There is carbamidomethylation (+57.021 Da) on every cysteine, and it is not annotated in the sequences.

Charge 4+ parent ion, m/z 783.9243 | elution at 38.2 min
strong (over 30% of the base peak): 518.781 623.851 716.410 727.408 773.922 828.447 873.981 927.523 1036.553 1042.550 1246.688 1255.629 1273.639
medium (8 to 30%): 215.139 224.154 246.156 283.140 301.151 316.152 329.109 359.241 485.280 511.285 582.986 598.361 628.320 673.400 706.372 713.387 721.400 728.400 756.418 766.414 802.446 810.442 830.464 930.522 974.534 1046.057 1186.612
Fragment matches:
- 215.139: b2
- 246.156: y2
- 301.151: internal DGK
- 316.152: internal TVD
- 359.241: y3
- 485.280: b4
- 518.781: y9++
- 582.986: y16+++
- 598.361: b5
- 623.851: y11++
- 628.320: b12-H2O++
- 673.400: y6
- 716.410: y13++
- 727.408: b6
- 773.922: y14++
- 802.446: y7
- 810.442: b7-H2O
- 828.447: b7
- 830.464: y15++
- 873.981: y16++
- 927.523: b8
- 930.522: y17++
- 1036.553: y9
- 1042.550: b9
- 1046.057: y20++
- 1186.612: b11
- 1246.688: y11
- 1255.629: b12-H2O
- 1273.639: b12
Candidate sequences:
* TINRLETVDSGSISIDGKPLPHEGKELAR [99%]
Chemical formula: C134H226N40O46 | Monoisotopic mass: 3131.6575 Da | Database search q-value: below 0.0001 | Measured neutral mass: 3131.668 Da

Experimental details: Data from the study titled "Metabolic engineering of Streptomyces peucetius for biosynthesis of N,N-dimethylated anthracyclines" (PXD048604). The sample is from Streptomyces peucetius subsp. caesius. Proteins were subjected to digestion with trypsin. The instrument was Q Exactive HF, and the fragmentation method was HCD.